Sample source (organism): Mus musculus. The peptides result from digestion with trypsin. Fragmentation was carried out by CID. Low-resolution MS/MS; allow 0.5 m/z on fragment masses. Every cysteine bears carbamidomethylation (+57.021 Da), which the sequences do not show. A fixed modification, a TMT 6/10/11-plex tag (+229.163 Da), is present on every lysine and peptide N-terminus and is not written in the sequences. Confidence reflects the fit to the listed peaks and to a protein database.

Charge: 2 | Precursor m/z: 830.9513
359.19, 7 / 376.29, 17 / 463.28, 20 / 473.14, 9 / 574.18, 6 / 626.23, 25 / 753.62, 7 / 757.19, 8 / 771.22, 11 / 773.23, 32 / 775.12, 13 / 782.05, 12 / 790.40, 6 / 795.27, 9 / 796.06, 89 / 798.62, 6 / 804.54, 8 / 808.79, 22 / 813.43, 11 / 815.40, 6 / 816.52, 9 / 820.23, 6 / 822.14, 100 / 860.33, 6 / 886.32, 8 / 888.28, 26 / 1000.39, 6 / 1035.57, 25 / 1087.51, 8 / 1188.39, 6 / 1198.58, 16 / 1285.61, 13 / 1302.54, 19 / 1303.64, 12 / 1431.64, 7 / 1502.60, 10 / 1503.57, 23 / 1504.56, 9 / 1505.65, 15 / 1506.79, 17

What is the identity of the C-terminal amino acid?
K, that is, lysine.

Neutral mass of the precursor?
It comes to 1659.888 Da, via (m/z − 1.00728) × 2.

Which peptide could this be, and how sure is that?
ENTSNIFYSK
Posterior probability: 0.99
Also possible: none in contention

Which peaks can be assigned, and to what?
376.29 y1, 463.28 y2, 626.23 y3, 773.23 y4, 886.32 y5, 1000.39 y6, 1087.51 y7, 1188.39 y8, 1302.54 y9, 473.14 b2, 574.18 b3, 775.12 b5, 888.28 b6, 1035.57 b7, 1198.58 b8, 1285.61 b9, 757.19 b5-H2O, 860.33 a6, 822.14 p-H2O^2, 1303.64 y9+i

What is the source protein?
Golgin subfamily A member 5 (Golga5, Q9QYE6), residues 29 to 38.

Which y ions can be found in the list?
y1, y2, y3, y4, y5, y6, y7, y8 and y9.

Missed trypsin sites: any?
The peptide contains none.